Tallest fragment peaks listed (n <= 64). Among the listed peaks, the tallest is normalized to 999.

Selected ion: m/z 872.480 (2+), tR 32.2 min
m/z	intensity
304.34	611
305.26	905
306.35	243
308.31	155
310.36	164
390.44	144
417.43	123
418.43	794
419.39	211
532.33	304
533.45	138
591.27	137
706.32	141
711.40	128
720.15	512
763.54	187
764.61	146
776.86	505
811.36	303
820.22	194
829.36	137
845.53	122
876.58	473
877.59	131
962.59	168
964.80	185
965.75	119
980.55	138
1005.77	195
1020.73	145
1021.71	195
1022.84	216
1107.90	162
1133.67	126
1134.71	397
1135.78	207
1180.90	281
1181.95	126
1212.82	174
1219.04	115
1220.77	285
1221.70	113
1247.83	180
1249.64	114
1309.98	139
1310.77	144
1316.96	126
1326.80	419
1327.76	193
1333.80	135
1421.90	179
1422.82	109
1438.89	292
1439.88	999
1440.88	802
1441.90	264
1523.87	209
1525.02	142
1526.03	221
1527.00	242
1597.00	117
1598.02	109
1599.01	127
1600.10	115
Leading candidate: (itraq8)-LNK(itraq8)TDEEISS
Match probability: 0.99
Mods: an iTRAQ 8-plex tag on the N-terminus and an iTRAQ 8-plex tag on K3; Chemical formula: C60[13C]14H126N18[15N]2O27; Intensity explained: 32%; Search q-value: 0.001; Protein: Syntaxin-binding protein 1 (Stxbp1, P61765); Residues: 585-594; Precursor neutral mass: 1742.945 Da; Stretches of unproven order: T4-D5
Assigned peaks:
304.34	611	?
305.26	905	?
306.35	243	?
308.31	155	?
310.36	164	?
390.44	144	a1
417.43	123	?
418.43	794	b1
419.39	211	b1 M+1
532.33	304	b2
533.45	138	b2 M+1
591.27	137	?
706.32	141	?
711.40	128	?
720.15	512	b7^2
763.54	187	?
764.61	146	?
776.86	505	b8^2
811.36	303	?
820.22	194	b9^2
829.36	137	?
845.53	122	?
876.58	473	?
877.59	131	?
962.59	168	?
964.80	185	b3
965.75	119	b3 M+1
980.55	138	?
1005.77	195	?
1020.73	145	?
1021.71	195	?
1022.84	216	?
1107.90	162	?
1133.67	126	?
1134.71	397	?
1135.78	207	?
1180.90	281	b5
1181.95	126	b5 M+1
1212.82	174	y8
1219.04	115	?
1220.77	285	?
1221.70	113	?
1247.83	180	?
1249.64	114	?
1309.98	139	b6
1310.77	144	?
1316.96	126	?
1326.80	419	y9
1327.76	193	y9 M+1
1333.80	135	?
1421.90	179	b7-NH3
1422.82	109	b7-NH3 M+1
1438.89	292	b7
1439.88	999	?
1440.88	802	?
1441.90	264	?
1523.87	209	?
1525.02	142	?
1526.03	221	?
1527.00	242	?
1597.00	117	?
1598.02	109	?
1599.01	127	?
1600.10	115	?

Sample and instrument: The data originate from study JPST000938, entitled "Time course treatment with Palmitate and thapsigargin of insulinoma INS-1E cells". Species sampled: Rattus rattus. The sample: material: INS-1E insulinoma cells; strain: INS-1E. Proteolytic enzyme: trypsin. Spectra from LTQ Orbitrap Velos, fragmentation method CID. Expect fragment mass errors of up to 0.5 m/z.